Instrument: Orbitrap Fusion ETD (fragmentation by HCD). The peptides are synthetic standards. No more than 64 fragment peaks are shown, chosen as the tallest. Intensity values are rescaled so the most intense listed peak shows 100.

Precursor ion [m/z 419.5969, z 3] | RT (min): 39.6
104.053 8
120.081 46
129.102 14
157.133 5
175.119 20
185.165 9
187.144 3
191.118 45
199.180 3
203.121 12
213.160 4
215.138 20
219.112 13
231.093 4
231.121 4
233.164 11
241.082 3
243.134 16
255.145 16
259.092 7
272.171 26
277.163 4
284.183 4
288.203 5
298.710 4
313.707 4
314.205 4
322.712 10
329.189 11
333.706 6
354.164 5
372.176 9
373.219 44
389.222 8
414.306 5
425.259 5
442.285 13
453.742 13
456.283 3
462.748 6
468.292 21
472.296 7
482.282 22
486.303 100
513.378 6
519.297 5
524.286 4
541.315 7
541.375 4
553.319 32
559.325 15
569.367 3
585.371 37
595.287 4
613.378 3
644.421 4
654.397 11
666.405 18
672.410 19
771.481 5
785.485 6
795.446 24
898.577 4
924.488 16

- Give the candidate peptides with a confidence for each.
  MVKLSIVLTPR, 0.99

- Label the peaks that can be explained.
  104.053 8 imm(M)
120.081 46 ?
129.102 14 ?
157.133 5 ?
175.119 20 y1
185.165 9 int(IV-CO)
187.144 3 int(LT-CO)
191.118 45 ?
199.180 3 ?
203.121 12 a2
213.160 4 int(IV)
215.138 20 int(LT)
219.112 13 ?
231.093 4 ?
231.121 4 ?
233.164 11 ?
241.082 3 ?
243.134 16 ?
255.145 16 y2-NH3
259.092 7 ?
272.171 26 y2
277.163 4 ?
284.183 4 y5-H2O²⁺
288.203 5 ?
298.710 4 ?
313.707 4 ?
314.205 4 int(LSI)
322.712 10 ?
329.189 11 ?
333.706 6 ?
354.164 5 ?
372.176 9 ?
373.219 44 y3
389.222 8 ?
414.306 5 ?
425.259 5 ?
442.285 13 ?
453.742 13 ?
456.283 3 ?
462.748 6 ?
468.292 21 y4-H2O
472.296 7 b4
482.282 22 ?
486.303 100 y4
513.378 6 ?
519.297 5 ?
524.286 4 ?
541.315 7 b5-H2O
541.375 4 ?
553.319 32 ?
559.325 15 b5
569.367 3 ?
585.371 37 y5
595.287 4 ?
613.378 3 ?
644.421 4 a6
654.397 11 b6-H2O
666.405 18 ?
672.410 19 b6
771.481 5 b7
785.485 6 y7
795.446 24 ?
898.577 4 y8
924.488 16 ?